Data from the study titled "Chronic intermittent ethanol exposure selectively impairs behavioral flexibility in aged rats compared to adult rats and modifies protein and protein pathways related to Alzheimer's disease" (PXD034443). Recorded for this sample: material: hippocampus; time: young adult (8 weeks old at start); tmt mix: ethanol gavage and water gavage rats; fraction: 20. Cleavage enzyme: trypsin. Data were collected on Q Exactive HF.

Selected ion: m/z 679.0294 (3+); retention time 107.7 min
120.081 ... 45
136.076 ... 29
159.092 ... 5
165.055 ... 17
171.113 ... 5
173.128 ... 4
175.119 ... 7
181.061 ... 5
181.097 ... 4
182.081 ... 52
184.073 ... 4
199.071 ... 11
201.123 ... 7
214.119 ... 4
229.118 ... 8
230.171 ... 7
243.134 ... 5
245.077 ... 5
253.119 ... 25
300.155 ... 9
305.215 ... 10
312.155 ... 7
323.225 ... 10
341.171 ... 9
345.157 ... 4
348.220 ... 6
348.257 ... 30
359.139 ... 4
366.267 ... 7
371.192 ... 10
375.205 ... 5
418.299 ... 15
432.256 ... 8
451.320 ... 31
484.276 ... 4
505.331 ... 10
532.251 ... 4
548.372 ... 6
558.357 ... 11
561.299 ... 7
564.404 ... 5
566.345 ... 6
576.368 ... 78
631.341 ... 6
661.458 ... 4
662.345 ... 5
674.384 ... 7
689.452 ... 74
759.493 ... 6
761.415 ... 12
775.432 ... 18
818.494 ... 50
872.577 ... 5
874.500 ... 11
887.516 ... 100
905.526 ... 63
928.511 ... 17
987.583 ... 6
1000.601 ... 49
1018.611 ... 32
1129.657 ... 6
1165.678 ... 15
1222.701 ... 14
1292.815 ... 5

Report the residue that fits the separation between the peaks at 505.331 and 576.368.
Difference 71.037, in line with alanine (A) (residue mass 71.037).

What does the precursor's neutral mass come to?
Multiplying (m/z − 1.00728) by 3 gives a neutral mass of 2034.066 Da.

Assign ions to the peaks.
182.081 y1 +Y, 253.119 y2 +A, 418.299 b1 +[TMTpro]-I, 505.331 b2 +S, 576.368 b3 +A, 689.452 b4 +I, 818.494 b5 +E, 905.526 b6 +S, 1018.611 b7 +L, 1165.678 b8 +F, 1222.701 b9 +G, 558.357 b3-H2O, 887.516 b6-H2O, 1000.601 b7-H2O, 548.372 a3, 661.458 a4, 171.113 int. GI, 173.128 int. SL-CO, 201.123 int. SL, 243.134 int. IE, 120.081 immonium F, 136.076 immonium Y, 305.215 intact tag

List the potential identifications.
[TMTpro]-ISAIESLFGASMTGIAY
Assignment confidence: very strong

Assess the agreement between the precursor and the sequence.
The mass error is -0.2 ppm, as the calculated m/z is 679.0295.

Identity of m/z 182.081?
What appears at m/z 182.081 is y1, namely the last residue (Y), charge 1+.

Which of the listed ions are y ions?
y1 and y2.